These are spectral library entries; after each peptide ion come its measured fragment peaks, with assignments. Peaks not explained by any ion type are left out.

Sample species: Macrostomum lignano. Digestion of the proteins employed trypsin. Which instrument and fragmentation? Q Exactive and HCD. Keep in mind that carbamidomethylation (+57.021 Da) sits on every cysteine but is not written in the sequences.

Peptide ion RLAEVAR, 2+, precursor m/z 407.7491
102.055 15 imm. E
112.087 23 imm. R-17
157.108 14 y1-18
158.093 31 y1-17
175.119 100 y1
229.130 17 y2-17
345.224 18 y3
399.235 72 precursor-17^2
453.246 14 b4-17
470.273 45 b4
545.304 29 y5
569.341 27 b5
612.383 22 a6
640.378 20 b6
658.389 38 y6
ID confidence: 0.99